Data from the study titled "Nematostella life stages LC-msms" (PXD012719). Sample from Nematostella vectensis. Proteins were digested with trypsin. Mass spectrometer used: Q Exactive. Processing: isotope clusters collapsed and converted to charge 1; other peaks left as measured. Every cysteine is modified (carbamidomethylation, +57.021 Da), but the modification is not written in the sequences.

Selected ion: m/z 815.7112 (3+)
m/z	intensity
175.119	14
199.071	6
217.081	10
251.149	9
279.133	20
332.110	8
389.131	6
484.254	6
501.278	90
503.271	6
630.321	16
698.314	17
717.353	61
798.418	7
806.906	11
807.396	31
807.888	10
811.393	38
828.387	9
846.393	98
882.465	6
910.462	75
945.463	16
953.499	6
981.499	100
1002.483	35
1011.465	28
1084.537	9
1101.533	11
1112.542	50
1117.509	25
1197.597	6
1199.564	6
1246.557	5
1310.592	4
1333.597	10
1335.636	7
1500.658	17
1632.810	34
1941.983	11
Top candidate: RPGEEEIVAMSEDGVESEPTQR 99%
Elemental formula: C99H161N29O41S; Theoretical neutral mass: 2444.1125 Da; Explained intensity: 79%; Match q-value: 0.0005; Observed mass: 2444.112 Da; Residues the ladder does not order: R1-E6, P19-Q21
Identified fragments:
mz,ion
175.119,y1
199.071,int SE-H2O
217.081,int SE
332.110,int SED
389.131,int SEDG
484.254,y4-NH3
501.278,y4
630.321,y5
698.314,b6
717.353,y6
811.393,b7
828.387,y7-H2O
846.393,y7
882.465,a8
910.462,b8
945.463,y8
953.499,a9
981.499,b9
1002.483,y9
1084.537,a10
1112.542,b10
1117.509,y10
1199.564,b11
1246.557,y11
1310.592,b12-H2O
1333.597,y12
1500.658,b14